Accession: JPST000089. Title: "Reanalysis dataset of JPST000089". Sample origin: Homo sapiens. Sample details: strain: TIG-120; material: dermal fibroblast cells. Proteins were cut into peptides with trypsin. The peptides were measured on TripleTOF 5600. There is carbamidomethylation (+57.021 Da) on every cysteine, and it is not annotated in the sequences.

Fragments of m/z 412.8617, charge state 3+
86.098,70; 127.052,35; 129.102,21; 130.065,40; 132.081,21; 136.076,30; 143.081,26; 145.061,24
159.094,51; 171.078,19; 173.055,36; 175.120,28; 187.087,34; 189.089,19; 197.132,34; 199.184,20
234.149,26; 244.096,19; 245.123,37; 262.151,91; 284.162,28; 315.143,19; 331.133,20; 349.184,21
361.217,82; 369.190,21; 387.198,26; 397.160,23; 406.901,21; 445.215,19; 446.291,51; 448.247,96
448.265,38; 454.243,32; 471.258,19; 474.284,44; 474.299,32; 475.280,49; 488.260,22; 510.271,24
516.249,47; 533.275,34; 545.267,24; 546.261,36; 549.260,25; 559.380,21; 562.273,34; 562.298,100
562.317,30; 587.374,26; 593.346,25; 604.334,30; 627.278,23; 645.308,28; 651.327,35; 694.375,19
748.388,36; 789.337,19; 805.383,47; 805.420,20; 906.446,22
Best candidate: GDASTGWNSVSR
Posterior probability: 90%
Elemental formula: C50H77N17O20
Monoisotopic mass: 1235.5531 Da
Mass error: +8.2 ppm
Intensity explained: 35%
Cleavages seen: 10 of 11
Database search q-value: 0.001
From protein: Collagen triple helix repeat-containing protein 1 (CTHRC1, Q96CG8)
Location: 224-235
Protein's organism: Homo sapiens
Ion assignments: 175.120 y1+, 262.151 y2+, 361.217 y3+, 448.247 y4+, 562.298 y5+, 748.388 y6+, 805.383 y7+, 906.446 y8+, 173.055 b2+, 244.096 b3+, 245.123 y2-NH3+, 545.267 y5-NH3+, 445.215 y8-NH3++, 145.061 a2+, 159.094 imm W